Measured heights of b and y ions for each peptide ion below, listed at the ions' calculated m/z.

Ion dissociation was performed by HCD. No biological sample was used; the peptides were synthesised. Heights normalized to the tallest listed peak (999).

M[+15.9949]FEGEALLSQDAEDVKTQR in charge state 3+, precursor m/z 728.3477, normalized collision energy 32
175.12=220(y1)  266.66=20(y4 2+)  295.11=849(b2)  303.18=130(y2)  316.20=90(y5 2+)  373.71=70(y6 2+)  404.23=599(y3)  424.15=699(b3)
438.23=50(y7 2+)  473.75=220(y8 2+)  481.18=70(b4)  531.26=140(y9 2+)  532.32=579(y4)  595.29=180(y10 2+)  610.22=90(b5)  631.39=719(y5)
638.81=769(y11 2+)  681.25=150(b6)  695.35=569(y12 2+)  746.42=519(y6)  751.89=280(y13 2+)  787.41=300(y14 2+)  794.34=130(b7)  851.93=60(y15 2+)
875.46=470(y7)  880.44=320(y16 2+)  907.42=40(b8)  944.97=150(y17 2+)  946.50=649(y8)  1018.50=40(y18 2+)  1061.52=789(y9)  1189.58=320(y10)
1276.61=999(y11)  1389.70=360(y12)  1502.78=50(y13)  1573.82=20(y14)

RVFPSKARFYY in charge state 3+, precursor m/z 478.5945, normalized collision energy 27
182.08=450(y1)  250.65=30(b4 2+)  256.18=80(b2)  294.17=20(b5 2+)  345.14=70(y2)  358.22=20(b6 2+)  393.73=40(b7 2+)  403.25=859(b3)
471.79=140(b8 2+)  516.27=120(y8 2+)  545.32=180(b9 2+)  587.33=559(b5)  589.80=40(y9 2+)  626.85=999(b10 2+)  639.34=10(y10 2+)  648.31=120(y4)
715.42=30(b6)  719.35=809(y5)  847.45=210(y6)  934.48=140(y7)  1031.53=30(y8)

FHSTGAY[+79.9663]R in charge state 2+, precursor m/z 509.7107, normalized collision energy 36
175.12=200(y1)  285.13=889(b2)  372.17=30(b3)  436.18=260(y7 2+)  546.21=180(y4)  647.25=270(y5)  734.29=999(y6)

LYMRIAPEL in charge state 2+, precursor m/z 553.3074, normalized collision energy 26
132.10=200(y1)  261.14=20(y2)  277.15=110(b2)  358.20=549(y3)  374.71=80(b6 2+)  423.24=130(b7 2+)  429.23=40(y4)  487.76=100(b8 2+)
496.77=10(y8 2+)  564.30=50(b4)  677.38=90(b5)  748.42=999(b6)  829.46=400(y7)  974.51=480(b8)  992.52=130(y8)

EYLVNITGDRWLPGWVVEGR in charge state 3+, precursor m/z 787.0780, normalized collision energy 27
175.12=30(y1)  232.14=60(y2)  293.11=300(b2)  361.18=30(y3)  406.20=220(b3)  450.24=400(y8 2+)  460.25=90(y4)  505.27=40(b4)
559.32=90(y5)  619.31=40(b5)  677.87=70(y11 2+)  730.88=110(b12 2+)  732.39=60(b6)  735.39=60(y12 2+)  745.40=60(y6)  763.90=180(y13 2+)
779.41=40(b13 2+)  802.42=100(y7)  814.42=649(y14 2+)  870.96=200(y15 2+)  899.47=579(y8)  927.98=999(y16 2+)  977.52=559(y17 2+)  1012.56=30(y9)
1034.06=320(y18 2+)  1347.67=40(b11)  1460.75=50(b12)

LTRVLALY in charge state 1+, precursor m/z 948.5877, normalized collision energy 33
371.24=741(b3)  470.31=460(b4)  583.39=258(b5)  654.43=640(b6)  734.46=258(y6)  767.51=999(b7)

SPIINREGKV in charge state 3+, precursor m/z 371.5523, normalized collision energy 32
118.09=200(y1)  185.09=230(b2)  246.18=70(y2)  298.18=40(b3)  303.20=50(y3)  351.70=100(y6 2+)  408.24=470(y7 2+)  432.25=50(y4)
464.78=280(y8 2+)  588.35=130(y5)  702.39=999(y6)  815.47=899(y7)  928.56=190(y8)

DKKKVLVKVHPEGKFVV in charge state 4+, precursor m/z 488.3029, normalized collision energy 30
118.09=258(y1)  217.15=97(y2)  244.13=64(b2)  300.20=64(b5 2+)  356.74=97(b6 2+)  372.22=32(b3)  388.22=999(y7 2+)  392.59=97(b10 3+)
406.27=64(b7 2+)  451.27=64(y12 3+)  484.30=387(y13 3+)  527.00=32(y14 3+)  529.66=64(b14 3+)  549.34=64(y5)  569.69=290(y15 3+)  578.69=129(b15 3+)
588.38=580(b10 2+)  599.39=32(b5)  611.71=97(b16 3+)  612.39=64(y16 3+)  619.87=129(y11 2+)  676.41=64(y12 2+)  678.38=32(y6)  775.43=64(y7)
793.99=64(b14 2+)

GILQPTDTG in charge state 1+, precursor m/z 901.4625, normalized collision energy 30
171.11=90(b2)  177.09=30(y2)  284.20=120(b3)  292.11=40(y3)  393.16=40(y4)  412.26=140(b4)  490.21=999(y5)  618.27=30(y6)
725.38=30(b7)  826.43=30(b8)

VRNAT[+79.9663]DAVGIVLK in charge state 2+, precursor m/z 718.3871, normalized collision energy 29
147.11=849(y1)  256.18=140(b2)  260.20=999(y2)  359.27=719(y3)  482.72=250(b9 2+)  529.37=250(y5)  539.26=180(b10 2+)  628.44=120(y6)
668.85=310(y12 2+)  699.48=370(y7)  737.30=150(b6)  808.33=130(b7)  814.50=270(y8)  907.40=340(b8)  964.42=909(b9)  1077.51=869(b10)
1176.58=749(b11)  1289.66=230(b12)

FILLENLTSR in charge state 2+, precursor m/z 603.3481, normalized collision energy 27
175.12=10(y1)  261.16=599(b2)  363.20=90(y3)  374.24=280(b3)  416.73=20(y7 2+)  473.27=130(y8 2+)  476.28=40(y4)  487.33=40(b4)
529.81=20(y9 2+)  590.33=190(y5)  616.37=20(b5)  719.37=529(y6)  832.45=559(y7)  945.54=999(y8)  1058.62=30(y9)

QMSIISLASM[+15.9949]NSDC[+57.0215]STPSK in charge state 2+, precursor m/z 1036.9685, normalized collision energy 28
260.11=270(b2)  331.20=999(y3)  347.14=260(b3)  460.22=330(b4)  573.31=120(b5)  679.31=170(y6)  844.46=90(b8)  881.37=80(y8)
995.41=260(y9)  1142.45=270(y10)  1229.48=589(y11)  1300.51=739(y12)  1413.60=130(y13)  1500.63=509(y14)

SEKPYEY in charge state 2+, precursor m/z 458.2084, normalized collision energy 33
182.08=999(y1)  217.08=200(b2)  311.12=20(y2)  345.18=50(b3)  442.23=40(b4)  571.24=140(y4)  605.29=170(b5)  699.33=290(y5)
734.34=140(b6)  828.38=20(y6)